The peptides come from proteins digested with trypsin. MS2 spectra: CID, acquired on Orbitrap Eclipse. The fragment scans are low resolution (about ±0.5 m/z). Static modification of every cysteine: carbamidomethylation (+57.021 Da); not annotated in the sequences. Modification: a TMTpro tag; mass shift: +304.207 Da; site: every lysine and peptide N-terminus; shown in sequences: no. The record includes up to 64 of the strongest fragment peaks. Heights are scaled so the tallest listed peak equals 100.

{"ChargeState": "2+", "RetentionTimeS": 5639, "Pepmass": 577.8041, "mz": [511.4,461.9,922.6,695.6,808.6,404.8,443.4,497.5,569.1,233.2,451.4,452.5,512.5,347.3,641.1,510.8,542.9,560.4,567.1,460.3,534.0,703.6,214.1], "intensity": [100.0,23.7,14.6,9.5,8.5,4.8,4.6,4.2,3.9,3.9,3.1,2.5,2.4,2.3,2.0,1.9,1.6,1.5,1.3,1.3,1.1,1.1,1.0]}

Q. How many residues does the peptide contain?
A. Its length is 8 residues.

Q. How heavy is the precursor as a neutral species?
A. It comes to 1153.594 Da, via (m/z − 1.00728) × 2.

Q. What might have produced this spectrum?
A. FDGALNVD (confident)

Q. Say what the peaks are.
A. 233.2 y2 | 347.3 y3 | 443.4 y4-NH3 | 569.1 parent-H2O^2 | 695.6 b4 | 808.6 b5 | 922.6 b6

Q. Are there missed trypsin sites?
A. It has none.

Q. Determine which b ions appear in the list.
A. b4, b5 and b6.